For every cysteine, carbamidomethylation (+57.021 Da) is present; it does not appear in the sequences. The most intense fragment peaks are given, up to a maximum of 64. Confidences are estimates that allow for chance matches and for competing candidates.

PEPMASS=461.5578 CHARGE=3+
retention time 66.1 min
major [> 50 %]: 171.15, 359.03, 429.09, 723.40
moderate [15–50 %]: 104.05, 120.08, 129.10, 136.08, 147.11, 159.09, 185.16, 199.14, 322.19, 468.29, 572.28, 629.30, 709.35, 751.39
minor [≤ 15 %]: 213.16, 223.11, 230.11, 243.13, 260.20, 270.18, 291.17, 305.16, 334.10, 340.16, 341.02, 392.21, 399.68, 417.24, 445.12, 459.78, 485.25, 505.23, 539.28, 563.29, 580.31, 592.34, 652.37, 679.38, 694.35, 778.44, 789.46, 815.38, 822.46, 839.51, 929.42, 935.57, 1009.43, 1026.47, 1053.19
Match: NNKPNWGSYFR (99%)
Formula: C63H87N19O17
Calculated mass: 1381.6527 Da
Precursor mass error: -0.8 ppm
Explained intensity: 22%
Bond coverage: 7 of 10
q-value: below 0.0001
Protein: Probable V-type proton ATPase subunit H 2 (vha-15, Q22494)
Residues: 30-40
Protein's organism: Caenorhabditis elegans
Fragment ions: 322.19 y2 | 485.25 y3 | 572.28 y4 | 629.30 y5 | 815.38 y6 | 929.42 y7 | 1026.47 y8 | 305.16 y2-NH3 | 399.68 y6-NH3 2+ | 340.16 b3-NH3 | 120.08 F immonium | 136.08 Y immonium | 159.09 W immonium
Looks chimeric with: VVALFTGSK (2+, m/z 461.28): 147.11 y1 | 199.14 b2 | 270.18 b3 | 291.17 y3 | 392.21 y4 | 539.28 y5 | 652.37 y6 | 723.40 y7

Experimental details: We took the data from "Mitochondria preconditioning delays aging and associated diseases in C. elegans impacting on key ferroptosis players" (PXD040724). The sample was prepared from Caenorhabditis elegans. The study asks whether mild iron depletion, through frataxin silencing or the iron chelator bipyridine, protects C. elegans against hypoxia-, age- and proteotoxicity-induced neuromuscular decline, possibly by counteracting ferroptosis. Proteomics of worm lysates was used to examine the mechanism. About 4000 worms per sample lysed with a TissueLyser II, in-solution tryptic digestion, micro-SPE clean-up, LC-MS/MS on a Q Exactive. The proteins underwent trypsin digestion. The experiment used Q Exactive as its mass spectrometer.